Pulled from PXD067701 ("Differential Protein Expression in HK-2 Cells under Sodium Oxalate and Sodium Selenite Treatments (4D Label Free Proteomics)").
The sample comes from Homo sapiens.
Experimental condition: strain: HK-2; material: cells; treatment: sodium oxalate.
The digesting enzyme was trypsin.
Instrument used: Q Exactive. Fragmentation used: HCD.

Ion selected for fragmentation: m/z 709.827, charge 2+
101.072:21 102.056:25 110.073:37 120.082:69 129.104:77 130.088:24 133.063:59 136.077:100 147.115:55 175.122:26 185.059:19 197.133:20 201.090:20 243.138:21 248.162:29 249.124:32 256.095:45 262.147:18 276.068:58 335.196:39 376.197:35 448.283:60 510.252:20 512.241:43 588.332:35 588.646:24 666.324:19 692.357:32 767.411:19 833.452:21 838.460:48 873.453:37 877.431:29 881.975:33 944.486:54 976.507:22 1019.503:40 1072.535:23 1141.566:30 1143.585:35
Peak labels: imm. Q = 101.072 | imm. F = 120.082 | y1-H2O = 129.104 | y1-NH3 = 130.088 | imm. Y = 136.077 | y1 = 147.115 | y2 = 262.147 | b2 = 276.068 | y4 = 512.241 | y7 = 873.453 | y8 = 944.486 | y9 = 1072.535 | y10 = 1143.585
Potential peptides:
* DC[Carbamidomethyl]AQATFISYDK | high, 90%
Monoisotopic mass: 1417.6184 Da
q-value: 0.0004
Species: Homo sapiens
Neutral mass: 1417.639 Da
Termini: one end was not made by the enzyme